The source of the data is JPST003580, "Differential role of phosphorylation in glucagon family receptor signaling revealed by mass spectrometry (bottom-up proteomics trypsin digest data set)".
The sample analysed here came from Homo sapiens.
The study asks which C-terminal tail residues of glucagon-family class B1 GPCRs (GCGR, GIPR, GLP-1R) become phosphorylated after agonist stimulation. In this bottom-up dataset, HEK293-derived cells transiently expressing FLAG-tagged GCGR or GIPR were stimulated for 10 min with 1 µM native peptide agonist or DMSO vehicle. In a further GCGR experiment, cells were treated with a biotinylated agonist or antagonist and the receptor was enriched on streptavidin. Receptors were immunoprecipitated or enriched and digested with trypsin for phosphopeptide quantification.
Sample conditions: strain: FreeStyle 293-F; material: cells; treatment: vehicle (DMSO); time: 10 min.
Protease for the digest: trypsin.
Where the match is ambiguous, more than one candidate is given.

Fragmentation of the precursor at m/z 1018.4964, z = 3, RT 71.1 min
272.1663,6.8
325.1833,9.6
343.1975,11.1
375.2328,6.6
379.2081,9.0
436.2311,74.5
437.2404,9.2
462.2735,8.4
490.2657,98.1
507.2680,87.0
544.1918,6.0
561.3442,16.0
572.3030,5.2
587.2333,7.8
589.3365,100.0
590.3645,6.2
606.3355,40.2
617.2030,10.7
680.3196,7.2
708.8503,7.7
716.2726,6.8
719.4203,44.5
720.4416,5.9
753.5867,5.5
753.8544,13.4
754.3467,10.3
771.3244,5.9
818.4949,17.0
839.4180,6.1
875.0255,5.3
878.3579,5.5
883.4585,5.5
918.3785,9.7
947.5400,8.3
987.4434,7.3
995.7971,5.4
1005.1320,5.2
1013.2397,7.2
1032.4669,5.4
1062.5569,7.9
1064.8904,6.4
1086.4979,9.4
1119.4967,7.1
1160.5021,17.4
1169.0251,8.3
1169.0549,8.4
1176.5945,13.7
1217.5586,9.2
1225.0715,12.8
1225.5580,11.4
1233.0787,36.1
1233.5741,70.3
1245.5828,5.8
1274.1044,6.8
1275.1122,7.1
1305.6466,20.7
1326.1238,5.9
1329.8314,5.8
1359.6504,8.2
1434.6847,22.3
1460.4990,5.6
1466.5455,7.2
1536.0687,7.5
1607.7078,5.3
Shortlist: {"(cam)-ITAFVPNDGC(cam)LNFIEENDEVLVAGFGR": "moderate, 70%"}
Neutral mass: 3052.467 Da
Assigned peaks: 325.18 = b3-H2O+, 343.20 = b3+, 379.21 = y3+, 436.23 = y4+, 462.27 = a4+, 490.27 = b4+, 507.27 = y5+, 589.34 = b5+, 606.34 = y6+, 708.85 = y13-H2O++, 719.42 = y7+, 818.49 = y8+, 839.42 = y15-NH3++, 947.54 = y9+, 1062.56 = y10+, 1176.59 = y11+, 1233.08 = y22++, 1233.57 = y22++ M+1, 1245.58 = b11+, 1274.10 = y23-NH3++, 1305.65 = y12+, 1359.65 = b12+, 1434.68 = y13+